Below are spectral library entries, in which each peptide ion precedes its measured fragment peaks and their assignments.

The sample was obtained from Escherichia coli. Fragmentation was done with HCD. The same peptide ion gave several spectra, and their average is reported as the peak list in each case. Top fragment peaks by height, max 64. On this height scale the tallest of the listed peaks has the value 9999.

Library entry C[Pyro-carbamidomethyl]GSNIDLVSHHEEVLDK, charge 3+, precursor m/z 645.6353
136.08=2654
139.05=1304
147.11=4651 "y1"
157.13=1155
165.10=1877
169.13=2528
175.12=2916
183.11=1131
184.07=2216 "internal-SN-H2O"
185.16=1287
187.11=1391 "internal-VS"
200.14=3142 "internal-NI-CO"
201.03=1207 "b2"
201.12=3210
202.08=2495 "internal-SN"
217.14=3373
225.10=1794 "internal-SH"
226.12=1157
228.13=1312 "internal-NI"
244.13=1059 "y2-H2O"
249.12=5696
260.07=2391 "a3"
262.14=5283 "y2"
270.05=1124 "b3-H2O"
270.14=1462
276.13=1404
288.06=3617 "b3"
288.20=3325
339.08=3375
357.09=1877
374.11=1544 "a4"
375.22=2393 "y3"
384.10=3551 "b4-H2O"
391.16=1449
395.20=4812
402.11=5383 "b4"
403.11=1180 "b4 isotope"
435.22=962 "y7^2"
452.16=1383
470.17=2922
474.29=1301 "y4"
487.20=1329 "a5"
503.75=1911 "y8^2"
515.19=3312 "b5"
547.27=4037 "y9^2"
596.80=3142 "y10^2"
603.34=924 "y5"
613.19=1794 "b6-NH3"
653.34=3604 "y11^2"
670.34=1594
701.85=997 "y12-H2O^2"
702.35=1060 "y12-NH3^2"
710.86=7464 "y12^2"
715.85=940
723.33=1097
732.38=1584 "y6"
744.33=1953
767.40=1918 "y13^2"
801.35=9999
869.44=3723 "y7"
900.42=3959
1006.49=1113 "y8"
1015.45=8070
1093.53=2513 "y9"
Estimated probability: 99%